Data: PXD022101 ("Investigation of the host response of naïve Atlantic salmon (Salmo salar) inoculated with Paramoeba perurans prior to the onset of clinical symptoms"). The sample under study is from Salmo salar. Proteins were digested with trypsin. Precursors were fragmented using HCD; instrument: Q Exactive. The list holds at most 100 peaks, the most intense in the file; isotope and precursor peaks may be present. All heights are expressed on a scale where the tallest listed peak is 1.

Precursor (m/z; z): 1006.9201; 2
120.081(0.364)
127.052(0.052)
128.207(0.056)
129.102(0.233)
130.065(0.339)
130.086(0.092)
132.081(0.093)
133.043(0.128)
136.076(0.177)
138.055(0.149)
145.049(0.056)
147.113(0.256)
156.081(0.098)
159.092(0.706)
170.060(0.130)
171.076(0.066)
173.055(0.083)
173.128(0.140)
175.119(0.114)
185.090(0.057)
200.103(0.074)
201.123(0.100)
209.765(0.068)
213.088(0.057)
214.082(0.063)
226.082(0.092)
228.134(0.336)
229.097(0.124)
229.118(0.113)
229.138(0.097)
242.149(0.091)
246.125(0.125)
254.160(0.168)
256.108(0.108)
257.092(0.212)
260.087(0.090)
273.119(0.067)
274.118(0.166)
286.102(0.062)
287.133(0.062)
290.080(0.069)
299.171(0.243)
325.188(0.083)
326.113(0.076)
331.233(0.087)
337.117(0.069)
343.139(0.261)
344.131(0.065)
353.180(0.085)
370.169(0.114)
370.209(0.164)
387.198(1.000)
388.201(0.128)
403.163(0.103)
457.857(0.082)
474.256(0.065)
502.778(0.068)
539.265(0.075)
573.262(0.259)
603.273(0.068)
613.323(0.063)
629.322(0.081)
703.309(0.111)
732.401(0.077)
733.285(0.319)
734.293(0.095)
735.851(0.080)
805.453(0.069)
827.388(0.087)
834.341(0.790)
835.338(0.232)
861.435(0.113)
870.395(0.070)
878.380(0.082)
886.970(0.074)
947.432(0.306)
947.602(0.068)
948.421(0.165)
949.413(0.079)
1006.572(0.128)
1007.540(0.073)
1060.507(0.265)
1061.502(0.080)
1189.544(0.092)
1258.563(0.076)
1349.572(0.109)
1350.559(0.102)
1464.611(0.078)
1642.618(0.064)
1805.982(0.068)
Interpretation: WSSSTDC[+57.0215]ELITC[+57.0215]GEPRD (confidence 99%)
Modified residues: carbamidomethylation on C7 and carbamidomethylation on C12 | Monoisotopic mass: 2011.8252 Da | Mass error: +0.2 ppm | Bond coverage: 10 of 16 | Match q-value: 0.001 | Protein's organism: Salmo salar | Measured neutral mass: 2011.826 Da | Peptide ends: one end was not made by the enzyme | Order taken from the database: W1-S2, S3-T5, G13-E14, P15-D17
Fragment matches: 133.043 Imm-C(cam), 159.092 Imm-W, 246.125 a2, 256.108 b2-H2O, 273.119 y2-NH3, 274.118 b2, 343.139 b3-H2O, 370.169 y3-NH3, 387.198 y3, 388.201 y3 iso1, 403.163 int(C[+57.0215]EL), 573.262 y5, 733.285 y6, 734.293 y6 iso1, 834.341 y7, 835.338 y7 iso1, 947.432 y8, 1060.507 y9, 1061.502 y9 iso1, 1189.544 y10, 1349.572 y11, 1464.611 y12